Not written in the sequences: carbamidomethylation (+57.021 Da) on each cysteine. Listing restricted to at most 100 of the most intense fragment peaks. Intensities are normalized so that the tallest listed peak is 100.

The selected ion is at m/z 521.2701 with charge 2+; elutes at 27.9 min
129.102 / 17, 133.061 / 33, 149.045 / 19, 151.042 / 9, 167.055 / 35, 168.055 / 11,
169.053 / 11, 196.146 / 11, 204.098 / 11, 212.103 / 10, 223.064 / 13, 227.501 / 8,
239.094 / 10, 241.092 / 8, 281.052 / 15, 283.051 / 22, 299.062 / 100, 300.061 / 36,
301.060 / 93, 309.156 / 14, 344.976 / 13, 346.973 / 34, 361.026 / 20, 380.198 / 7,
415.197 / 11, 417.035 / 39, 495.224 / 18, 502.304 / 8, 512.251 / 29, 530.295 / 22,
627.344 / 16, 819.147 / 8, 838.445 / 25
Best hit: KINSSPPNAN (0.75)
Measured neutral mass: 1040.526 Da
Assignments:
133.061: y1
204.098: y2
309.156: internal PPN
415.197: y4
495.224: y5-NH3
512.251: y5
530.295: b5
627.344: b6
838.445: b8

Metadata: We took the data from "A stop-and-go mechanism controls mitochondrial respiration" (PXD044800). The specimen is from Saccharomyces cerevisiae. Conditions of this sample: material: mitochondria. The digestion used trypsin. MS used: Orbitrap Exploris 480.